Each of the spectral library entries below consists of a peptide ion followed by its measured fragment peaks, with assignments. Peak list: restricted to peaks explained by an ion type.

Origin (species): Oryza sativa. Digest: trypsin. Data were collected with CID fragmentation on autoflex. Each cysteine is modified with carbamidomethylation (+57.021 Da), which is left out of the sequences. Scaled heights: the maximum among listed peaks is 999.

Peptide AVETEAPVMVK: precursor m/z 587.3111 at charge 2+
1) peak 229.115 / 34 = internal-VE
2) peak 246.180 / 31 = y2
3) peak 300.153 / 56 = b3
4) peak 328.165 / 42 = internal-PVM
5) peak 377.218 / 72 = y3
6) peak 383.192 / 45 = b4-H2O
7) peak 399.207 / 35 = internal-APVM
8) peak 401.207 / 69 = b4
9) peak 427.237 / 22 = internal-PVMV
10) peak 493.254 / 26 = y9-H2O++
11) peak 512.234 / 69 = b5-H2O
12) peak 530.243 / 43 = b5
13) peak 573.343 / 593 = y5
14) peak 583.276 / 22 = b6-H2O
15) peak 601.282 / 42 = b6
16) peak 644.377 / 495 = y6
17) peak 755.413 / 39 = y7-H2O
18) peak 773.420 / 398 = y7
19) peak 797.400 / 33 = b8
20) peak 856.462 / 53 = y8-H2O
21) peak 874.469 / 716 = y8
22) peak 928.431 / 22 = b9
23) peak 985.503 / 235 = y9-H2O
24) peak 1003.510 / 999 = y9
25) peak 1084.573 / 67 = y10-H2O
26) peak 1102.586 / 39 = y10
How sure: 99%